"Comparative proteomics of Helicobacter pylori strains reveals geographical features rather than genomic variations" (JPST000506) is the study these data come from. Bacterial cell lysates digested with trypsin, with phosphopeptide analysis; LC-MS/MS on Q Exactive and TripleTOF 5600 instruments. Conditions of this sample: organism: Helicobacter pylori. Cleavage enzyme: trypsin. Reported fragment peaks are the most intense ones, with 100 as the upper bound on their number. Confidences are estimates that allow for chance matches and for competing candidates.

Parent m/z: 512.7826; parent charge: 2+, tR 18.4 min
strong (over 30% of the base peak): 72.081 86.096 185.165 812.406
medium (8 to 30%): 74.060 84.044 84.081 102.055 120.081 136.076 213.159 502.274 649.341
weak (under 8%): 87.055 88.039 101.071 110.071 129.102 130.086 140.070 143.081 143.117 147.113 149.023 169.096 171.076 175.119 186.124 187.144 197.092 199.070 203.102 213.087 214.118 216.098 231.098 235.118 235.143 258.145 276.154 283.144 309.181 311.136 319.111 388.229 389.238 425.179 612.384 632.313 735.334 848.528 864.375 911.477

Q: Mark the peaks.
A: 86.096 immonium L/I | 185.165 a2 | 72.081 immonium V | 812.406 y6 | 136.076 immonium Y | 213.159 b2 | 649.341 y5 | 502.274 y4 | 120.081 immonium F | 283.144 internal YF-CO | 175.119 y1 | 911.477 y7 | 87.055 immonium N | 214.118 internal NV | 388.229 y3 | 425.179 internal YFN | 311.136 internal YF | 632.313 y5-NH3 | 186.124 internal NV-CO

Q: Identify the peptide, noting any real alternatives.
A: IVYFNVNR, probability 99%

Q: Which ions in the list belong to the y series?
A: y1, y3, y4, y5, y6 and y7.

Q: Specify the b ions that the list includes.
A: b2.

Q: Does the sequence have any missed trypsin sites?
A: It has none.